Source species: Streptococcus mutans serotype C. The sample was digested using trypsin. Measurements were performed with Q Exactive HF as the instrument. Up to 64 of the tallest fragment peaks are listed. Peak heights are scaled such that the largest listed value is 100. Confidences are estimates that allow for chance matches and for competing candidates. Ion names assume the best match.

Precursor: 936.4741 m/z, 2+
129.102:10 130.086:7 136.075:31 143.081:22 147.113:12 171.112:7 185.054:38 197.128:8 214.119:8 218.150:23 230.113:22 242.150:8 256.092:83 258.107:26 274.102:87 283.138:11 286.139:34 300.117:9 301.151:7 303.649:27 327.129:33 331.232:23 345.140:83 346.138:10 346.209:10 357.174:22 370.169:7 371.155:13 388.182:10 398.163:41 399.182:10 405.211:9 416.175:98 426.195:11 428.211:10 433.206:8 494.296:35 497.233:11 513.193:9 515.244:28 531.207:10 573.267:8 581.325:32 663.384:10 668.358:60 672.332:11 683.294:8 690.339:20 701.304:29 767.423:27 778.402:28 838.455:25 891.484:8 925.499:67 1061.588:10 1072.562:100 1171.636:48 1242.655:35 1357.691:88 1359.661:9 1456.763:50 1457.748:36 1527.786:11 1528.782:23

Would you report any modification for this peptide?
None.

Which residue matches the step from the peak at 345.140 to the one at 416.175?
It works out to 71.035, which fits alanine (A) (residue mass 71.037).

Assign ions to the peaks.
1072.562 y10
416.175 b5
1357.691 y13
274.102 b3
345.140 b4
256.092 b3-H2O
925.499 y9
668.358 y6
1456.763 y14
1171.636 y11
398.163 b5-H2O
185.054 b2-H2O
494.296 y4
1242.655 y12
286.139 internal AVD
327.129 b4-H2O
581.325 y5
136.075 imm Y
701.304 b8
515.244 b6
767.423 y7
838.455 y8
331.232 y3
218.150 y2
357.174 internal AAVD
143.081 internal AA
230.113 internal SAA
147.113 y1
1527.786 y15
497.233 b6-H2O
129.102 y1-H2O
388.182 a5
405.211 internal AVFS
242.150 internal AAV
433.206 internal DAVF
214.119 internal AAA
683.294 b8-H2O
301.151 internal SAAA
171.112 internal AV
130.086 y1-NH3

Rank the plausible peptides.
DSAAAVDAVFSAVSSYLAK (0.99)

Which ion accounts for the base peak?
The peak at m/z 1072.562 is assigned to y10, which represents the last 10 residues (FSAVSSYLAK), charge 1+.

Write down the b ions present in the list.
b3, b4, b5, b6 and b8.

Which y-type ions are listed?
y1, y2, y3, y4, y5, y6, y7, y8, y9, y10, y11, y12, y13, y14 and y15.

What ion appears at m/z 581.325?
Peak m/z 581.325 -> y5: the last 5 residues (SYLAK), charge 1+.